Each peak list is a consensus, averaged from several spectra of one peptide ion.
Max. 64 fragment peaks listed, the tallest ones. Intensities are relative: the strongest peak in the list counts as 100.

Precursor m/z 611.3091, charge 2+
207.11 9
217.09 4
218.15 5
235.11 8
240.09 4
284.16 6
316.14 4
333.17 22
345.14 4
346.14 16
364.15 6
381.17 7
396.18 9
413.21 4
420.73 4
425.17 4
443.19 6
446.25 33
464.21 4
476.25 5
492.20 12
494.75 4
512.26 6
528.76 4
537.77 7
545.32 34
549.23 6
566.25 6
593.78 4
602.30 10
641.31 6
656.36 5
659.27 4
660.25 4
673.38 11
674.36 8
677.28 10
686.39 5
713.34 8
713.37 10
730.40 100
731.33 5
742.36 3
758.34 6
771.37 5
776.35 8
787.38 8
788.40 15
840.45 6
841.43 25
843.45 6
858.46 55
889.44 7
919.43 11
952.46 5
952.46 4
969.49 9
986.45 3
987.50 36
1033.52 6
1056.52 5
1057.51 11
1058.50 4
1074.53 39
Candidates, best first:
- FSEQGQVLDAK 0.99
Modifications: none
Formula: C53H84N14O19
Theoretical neutral mass: 1220.6037 Da
Peaks accounted for:
207.11 9 a2
217.09 4 b2-H2O
218.15 5 y2
235.11 8 b2
240.09 4 none
284.16 6 none
316.14 4 none
333.17 22 y3
345.14 4 int. SEQ
346.14 16 b3-H2O
364.15 6 b3
381.17 7 none
396.18 9 none
413.21 4 int. QGQV
420.73 4 y8-H2O(2+)
425.17 4 none
443.19 6 int. EQGQ
446.25 33 y4
464.21 4 a4
476.25 5 none
492.20 12 b4
494.75 4 none
512.26 6 none
528.76 4 y10-H2O(2+)
537.77 7 y10(2+)
545.32 34 y5
549.23 6 b5
566.25 6 none
593.78 4 none
602.30 10 prec-H2O(2+)
641.31 6 none
656.36 5 y6-NH3
659.27 4 b6-H2O
660.25 4 b6-NH3
673.38 11 y6
674.36 8 none
677.28 10 b6
686.39 5 none
713.34 8 none
713.37 10 y7-NH3
730.40 100 y7
731.33 5 none
742.36 3 none
758.34 6 b7-H2O
771.37 5 none
776.35 8 b7
787.38 8 none
788.40 15 none
840.45 6 y8-H2O
841.43 25 y8-NH3
843.45 6 none
858.46 55 y8
889.44 7 b8
919.43 11 none
952.46 5 none
952.46 4 none
969.49 9 y9-H2O
986.45 3 b9-H2O
987.50 36 y9
1033.52 6 none
1056.52 5 y10-H2O
1057.51 11 none
1058.50 4 none
1074.53 39 y10

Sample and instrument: This one is from Zea mays. The fragmentation method was CID.